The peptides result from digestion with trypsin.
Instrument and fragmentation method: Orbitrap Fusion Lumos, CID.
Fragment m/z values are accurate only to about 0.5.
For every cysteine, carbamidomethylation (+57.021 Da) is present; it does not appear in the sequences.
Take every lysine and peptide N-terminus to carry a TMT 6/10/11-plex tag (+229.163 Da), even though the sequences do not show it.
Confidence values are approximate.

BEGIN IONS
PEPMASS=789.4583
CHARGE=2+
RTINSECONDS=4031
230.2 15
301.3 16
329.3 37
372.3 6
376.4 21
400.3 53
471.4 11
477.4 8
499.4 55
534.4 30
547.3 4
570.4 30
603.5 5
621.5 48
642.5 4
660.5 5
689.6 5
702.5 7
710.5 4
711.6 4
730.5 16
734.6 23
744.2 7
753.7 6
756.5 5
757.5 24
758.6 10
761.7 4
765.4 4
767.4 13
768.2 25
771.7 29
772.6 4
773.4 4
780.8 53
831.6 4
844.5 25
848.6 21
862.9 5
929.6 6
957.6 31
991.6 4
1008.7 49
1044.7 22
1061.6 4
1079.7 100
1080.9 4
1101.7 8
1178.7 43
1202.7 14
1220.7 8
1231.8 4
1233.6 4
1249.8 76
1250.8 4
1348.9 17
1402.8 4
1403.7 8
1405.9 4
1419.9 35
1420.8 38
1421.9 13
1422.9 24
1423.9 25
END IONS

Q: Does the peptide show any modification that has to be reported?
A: No modification to report.

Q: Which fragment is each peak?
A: 376.4 -> y1, 477.4 -> y2, 534.4 -> y3, 621.5 -> y4, 734.6 -> y5, 848.6 -> y6, 1008.7 -> y7, 1079.7 -> y8, 1178.7 -> y9, 1249.8 -> y10, 329.3 -> b1, 400.3 -> b2, 499.4 -> b3, 570.4 -> b4, 730.5 -> b5, 844.5 -> b6, 957.6 -> b7, 1044.7 -> b8, 1101.7 -> b9, 1202.7 -> b10, 603.5 -> y4-H2O, 831.6 -> y6-NH3, 991.6 -> y7-NH3, 1061.6 -> y8-H2O, 1231.8 -> y10-H2O, 301.3 -> a1, 372.3 -> a2, 471.4 -> a3, 702.5 -> a5, 929.6 -> a7, 780.8 -> prec-H2O^2, 1250.8 -> y10+i

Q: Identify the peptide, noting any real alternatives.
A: VAVACNLSGTK (prob. 99%)